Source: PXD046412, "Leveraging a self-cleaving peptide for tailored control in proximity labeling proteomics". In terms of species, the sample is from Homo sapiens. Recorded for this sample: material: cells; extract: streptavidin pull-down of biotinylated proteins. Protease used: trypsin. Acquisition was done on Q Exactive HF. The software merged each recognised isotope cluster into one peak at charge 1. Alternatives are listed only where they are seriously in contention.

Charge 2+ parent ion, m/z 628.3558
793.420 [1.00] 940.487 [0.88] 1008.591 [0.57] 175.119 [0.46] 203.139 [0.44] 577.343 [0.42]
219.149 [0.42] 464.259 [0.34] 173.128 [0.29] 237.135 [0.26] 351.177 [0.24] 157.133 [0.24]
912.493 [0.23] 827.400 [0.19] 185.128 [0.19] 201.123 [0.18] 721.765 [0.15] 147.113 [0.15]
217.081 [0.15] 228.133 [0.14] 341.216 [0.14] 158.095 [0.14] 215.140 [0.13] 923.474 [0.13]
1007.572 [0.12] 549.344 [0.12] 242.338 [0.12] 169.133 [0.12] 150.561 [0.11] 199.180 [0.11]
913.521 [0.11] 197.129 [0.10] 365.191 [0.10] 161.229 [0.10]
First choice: VHNLITDFLAL
Chance of being right: 99%
Alternatives: n/a
Modified residues: none; Theoretical neutral mass: 1254.6972 Da; Matched intensity: 56%; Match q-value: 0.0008; Source protein: Nuclear pore complex protein Nup205 (NUP205, Q92621); Protein's organism: Homo sapiens; Observed mass: 1254.697 Da; Specificity: one end was not made by the enzyme; Order not shown by the fragments: V1-H2, T6-D7, A10-L11
Assignments: 793.420 = b7, 940.487 = b8, 203.139 = y2, 577.343 = b5, 464.259 = b4, 237.135 = b2, 351.177 = b3, 912.493 = a8, 185.128 = y2-H2O, 217.081 = internal TD, 228.133 = internal NL, 341.216 = internal NLI, 215.140 = internal IT, 197.129 = internal IT-H2O, 365.191 = internal HNL